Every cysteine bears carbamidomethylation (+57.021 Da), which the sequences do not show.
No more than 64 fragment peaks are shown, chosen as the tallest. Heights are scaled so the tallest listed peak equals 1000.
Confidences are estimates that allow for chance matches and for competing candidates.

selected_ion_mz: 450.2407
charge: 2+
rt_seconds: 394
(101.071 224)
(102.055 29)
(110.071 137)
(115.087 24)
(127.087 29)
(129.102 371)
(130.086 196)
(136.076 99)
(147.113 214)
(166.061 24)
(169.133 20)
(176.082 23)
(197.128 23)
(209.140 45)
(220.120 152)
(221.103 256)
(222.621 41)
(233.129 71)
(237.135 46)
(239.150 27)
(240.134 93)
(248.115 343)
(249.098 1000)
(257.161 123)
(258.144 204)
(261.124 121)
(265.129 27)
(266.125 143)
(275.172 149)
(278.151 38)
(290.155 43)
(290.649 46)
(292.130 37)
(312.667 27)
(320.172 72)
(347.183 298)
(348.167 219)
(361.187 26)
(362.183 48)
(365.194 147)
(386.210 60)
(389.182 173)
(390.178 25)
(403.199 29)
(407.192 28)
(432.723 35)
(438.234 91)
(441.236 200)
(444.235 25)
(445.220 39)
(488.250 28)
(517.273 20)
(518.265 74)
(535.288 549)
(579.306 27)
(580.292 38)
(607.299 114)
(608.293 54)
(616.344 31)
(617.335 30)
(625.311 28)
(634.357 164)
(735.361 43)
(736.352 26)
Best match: QHVPYQK [high, 99%]
Modified residues: none
Chemical formula: C41H62N12O11
Backbone bonds with an ion: 6 of 6
Residues whose order the peaks leave open: none
Interpreted peaks:
b2-NH3 249.098
y4 535.288
y1-H2O 129.102
b2-H2O 248.115
b3-H2O 347.183
a1 101.071
b3-NH3 348.167
y1 147.113
y2-NH3 258.144
parent-H2O(2+) 441.236
y1-NH3 130.086
internal PYQ 389.182
y5 634.357
y2 275.172
b3 365.194
b2 266.125
imm H 110.071
y2-H2O 257.161
internal PY 261.124
b5-H2O 607.299
imm Y 136.076
y3 438.234
y4-NH3 518.265
internal PY-CO 233.129
y6(2+) 386.210
internal HV 237.135
internal HV-CO 209.140
b6-H2O 735.361
b4-H2O(2+) 222.621
b4-NH3 445.220
internal YQ 292.130
y5-NH3 617.335
b5 625.311
internal VPYQ 488.250
b4-H2O 444.235
internal VP 197.128
internal VP-CO 169.133

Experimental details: Digested with trypsin. MS/MS acquired on Orbitrap Exploris 480.